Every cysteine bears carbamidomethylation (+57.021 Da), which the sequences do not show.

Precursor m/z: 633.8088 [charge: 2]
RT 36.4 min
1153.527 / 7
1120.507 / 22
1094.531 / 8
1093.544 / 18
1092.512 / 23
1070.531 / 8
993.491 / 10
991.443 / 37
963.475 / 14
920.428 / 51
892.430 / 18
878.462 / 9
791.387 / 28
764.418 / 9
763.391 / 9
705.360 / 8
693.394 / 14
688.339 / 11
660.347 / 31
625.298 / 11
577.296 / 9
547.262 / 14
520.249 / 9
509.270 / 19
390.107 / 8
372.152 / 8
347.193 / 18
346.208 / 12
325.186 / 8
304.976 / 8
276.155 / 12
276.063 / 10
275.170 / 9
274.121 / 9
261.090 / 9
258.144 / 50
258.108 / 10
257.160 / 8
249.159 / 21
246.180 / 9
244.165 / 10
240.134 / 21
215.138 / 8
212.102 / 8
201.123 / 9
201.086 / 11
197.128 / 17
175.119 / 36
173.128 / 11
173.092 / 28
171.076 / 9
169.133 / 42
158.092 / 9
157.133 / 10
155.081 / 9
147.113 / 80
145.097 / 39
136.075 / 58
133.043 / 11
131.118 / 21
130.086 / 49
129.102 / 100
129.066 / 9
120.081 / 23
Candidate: RNFELMEAEK
Assignment confidence: near certain
Formula: C54H87N15O18S
Mass error: -3.5 ppm
Intensity explained: 44%
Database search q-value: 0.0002
Protein: Erlin-1 (Erlin1, Q91X78)
Stretches of unproven order: R1-E4
Peak labels:
147.113	y1
276.155	y2
347.193	y3
547.262	b4
660.347	b5
791.387	b6
920.428	b7
1120.507	b9
129.102	y1-H2O
130.086	y1-NH3
258.144	y2-H2O
1092.512	y9-H2O
763.391	a6
892.430	a7
625.298	prec-NH3++
120.081	imm F

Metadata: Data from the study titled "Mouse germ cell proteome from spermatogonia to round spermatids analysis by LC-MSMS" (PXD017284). The sample was sourced from Mus musculus. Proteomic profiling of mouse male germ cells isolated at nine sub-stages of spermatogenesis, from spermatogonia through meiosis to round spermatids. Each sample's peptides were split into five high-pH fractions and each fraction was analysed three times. Recorded for this sample: material: male germ cells; time: round spermatids; fraction: fraction 1. Digestion: trypsin. Acquisition details: instrument Q Exactive HF, fragmentation HCD.